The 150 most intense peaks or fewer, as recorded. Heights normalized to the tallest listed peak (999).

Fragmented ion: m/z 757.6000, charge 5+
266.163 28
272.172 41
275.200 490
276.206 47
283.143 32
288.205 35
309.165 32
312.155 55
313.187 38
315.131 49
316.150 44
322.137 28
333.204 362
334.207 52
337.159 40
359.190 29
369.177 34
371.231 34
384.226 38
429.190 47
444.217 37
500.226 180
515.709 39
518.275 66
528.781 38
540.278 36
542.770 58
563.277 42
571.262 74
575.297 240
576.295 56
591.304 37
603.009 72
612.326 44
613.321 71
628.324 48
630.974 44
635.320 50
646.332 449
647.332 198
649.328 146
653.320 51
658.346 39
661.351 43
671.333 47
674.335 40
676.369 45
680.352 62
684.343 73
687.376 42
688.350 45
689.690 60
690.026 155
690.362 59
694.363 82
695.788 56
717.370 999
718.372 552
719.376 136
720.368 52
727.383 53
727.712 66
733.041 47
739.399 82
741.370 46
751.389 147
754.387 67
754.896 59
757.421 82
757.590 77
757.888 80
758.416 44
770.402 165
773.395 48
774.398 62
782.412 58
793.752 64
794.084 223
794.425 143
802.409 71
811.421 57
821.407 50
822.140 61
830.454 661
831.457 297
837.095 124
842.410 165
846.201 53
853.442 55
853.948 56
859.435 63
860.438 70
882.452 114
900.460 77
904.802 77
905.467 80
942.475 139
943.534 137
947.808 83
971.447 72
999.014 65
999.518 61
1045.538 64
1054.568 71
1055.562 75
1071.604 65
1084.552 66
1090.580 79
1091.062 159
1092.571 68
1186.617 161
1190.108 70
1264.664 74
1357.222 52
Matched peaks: 266.16 = b2; 313.19 = int(ALQ); 315.13 = int(ADQ); 359.19 = y7^2; 371.23 = int(EKI); 384.23 = int(AALQ); 429.19 = int(AGHY); 518.28 = y4; 542.77 = b9^2; 575.30 = y5; 646.33 = y6; 647.33 = y6+i; 649.33 = b11^2; 689.69 = b18^3; 690.03 = b18^3+i; 690.36 = b18^3+2i; 694.36 = y13-NH3^2; 717.37 = y7; 718.37 = y7+i; 719.38 = y7+2i; 727.38 = b19^3; 727.71 = b19^3+i; 793.75 = b21^3; 794.08 = b21^3+i; 794.43 = b21^3+2i; 802.41 = y15^2; 830.45 = y8; 831.46 = y8+i; 842.41 = b14^2; 900.46 = y25^3; 904.80 = b24^3; 943.53 = y9; 971.45 = b8; 1054.57 = y10-NH3; 1071.60 = y10; 1084.55 = b9; 1090.58 = b19^2; 1186.62 = y11; 1190.11 = b21^2
Rank 1: KHEDFDKAINVQEEKIAALQAFADQLIAAGHYAK via the M+1 peak
Match confidence: 90%
Mods: none
Chemical formula: C170H264N46O52
Calculated mass: 3781.9428 Da
Intensity explained: 53%
Bonds covered: 16 of 33
Source protein: Spectrin alpha chain, non-erythrocytic 1 (SPTAN1, Q13813)
Residues: 1486-1519
Order not fixed by the main ion series: K1-H2, E3-A8, N10-V11, Q12-E14, K15-A18, Q20-A21, F22-A23, H31-K34

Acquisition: Origin (species): Homo sapiens. Conditions of this sample: material: colon mucosa biopsy (sigmoid); clinical group: ulcerative colitis (non-inflamed tissue); method: nanoLC C18, Q Exactive Plus, positive DDA, label-free. Proteolysis was carried out with trypsin. Fragment ions were generated by HCD.